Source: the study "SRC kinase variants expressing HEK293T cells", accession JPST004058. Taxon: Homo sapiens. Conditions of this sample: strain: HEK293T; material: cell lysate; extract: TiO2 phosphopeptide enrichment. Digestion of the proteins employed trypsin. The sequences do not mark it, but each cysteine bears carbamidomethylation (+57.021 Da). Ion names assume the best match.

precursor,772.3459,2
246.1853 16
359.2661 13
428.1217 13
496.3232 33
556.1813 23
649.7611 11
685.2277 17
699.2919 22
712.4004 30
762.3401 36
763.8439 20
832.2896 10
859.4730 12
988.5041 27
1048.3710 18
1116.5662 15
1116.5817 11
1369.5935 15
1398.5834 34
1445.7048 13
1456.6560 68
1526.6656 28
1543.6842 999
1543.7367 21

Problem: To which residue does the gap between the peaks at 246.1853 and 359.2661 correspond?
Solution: Subtraction gives 113.0808, which matches the residue mass of leucine or isoleucine (L/I) (113.0841).

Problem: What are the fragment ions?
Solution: 1543.6842: prec | 1456.6560: y11 | 496.3232: y4 | 712.4004: y6 | 988.5041: y8 | 556.1813: b4 | 699.2919: b11^2+ | 763.8439: prec-NH3^2+ | 1048.3710: b8 | 685.2277: b5 | 246.1853: y2 | 1116.5662: y9 | 428.1217: b3 | 359.2661: y3 | 859.4730: y7 | 649.7611: b10^2+ | 832.2896: b6

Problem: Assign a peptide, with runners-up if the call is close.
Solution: SPY(+79.97)QEFTDHLVK [98%]

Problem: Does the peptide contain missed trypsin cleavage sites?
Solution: There are none.

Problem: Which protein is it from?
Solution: Small ribosomal subunit protein uS5 (RPS2, P15880), residues 264 to 275.

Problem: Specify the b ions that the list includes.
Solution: b3, b4, b5, b6, b8, b10 and b11.

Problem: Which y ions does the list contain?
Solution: y2, y3, y4, y6, y7, y8, y9 and y11.